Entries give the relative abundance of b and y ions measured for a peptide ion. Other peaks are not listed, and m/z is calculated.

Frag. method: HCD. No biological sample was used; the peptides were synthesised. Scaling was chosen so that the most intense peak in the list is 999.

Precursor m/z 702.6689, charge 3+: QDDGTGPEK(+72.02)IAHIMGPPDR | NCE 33
175.12 496 y1
242.63 20 y4^2
244.09 166 b2
359.12 37 b3
387.20 48 y3
461.73 179 y8^2
484.25 303 y4
497.25 66 y9^2
541.27 679 y5
553.79 76 y10^2
653.85 298 y11^2
672.31 999 y6
718.37 83 y12^2
766.90 528 y13^2
785.40 577 y7
795.41 785 y14^2
845.93 125 y15^2
874.44 254 y16^2
922.46 608 y8
931.96 111 y17^2
989.47 82 y18^2
993.49 756 y9
1106.58 429 y10
1306.69 90 y11
1435.74 49 y12

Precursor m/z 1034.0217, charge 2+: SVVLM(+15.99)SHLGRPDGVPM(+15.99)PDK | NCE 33
147.11 124 y1
187.11 305 b2
286.18 393 b3
359.19 999 y3
399.26 84 b4
603.28 609 y5
732.89 116 b14^2
883.47 81 b8
971.45 82 y9
1464.76 286 b14

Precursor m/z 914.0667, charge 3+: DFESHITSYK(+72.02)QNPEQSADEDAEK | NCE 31
147.11 309 y1
263.10 108 b2
276.16 103 y2
347.19 261 y3
365.16 86 b6^2
392.15 17 b3
462.22 52 y4
591.26 230 y5
609.76 716 y11^2
616.24 103 b5
666.78 361 y12^2
706.29 370 y6
729.32 639 b6
761.84 117 b12^2
777.33 243 y7
830.37 308 b7
864.36 427 y8
917.40 117 b8
992.42 440 y9
1080.46 254 b9
1121.46 43 y10
1131.51 256 y19^2
1218.51 999 y11
1239.55 45 y21^2
1280.58 209 b10
1297.54 61 b22^2
1332.56 129 y12
1408.64 159 b11

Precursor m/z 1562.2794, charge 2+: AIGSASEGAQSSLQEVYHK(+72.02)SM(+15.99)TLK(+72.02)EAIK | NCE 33
147.11 503 y1
185.13 228 b2
260.20 234 y2
329.18 276 b4
331.23 745 y3
460.28 816 y4
660.39 999 y5
673.32 455 b8
744.35 373 b9
773.48 338 y6
872.41 436 b10
874.52 297 y7
1108.59 376 y9
1287.62 241 b14
1445.77 526 y11
1608.83 321 y12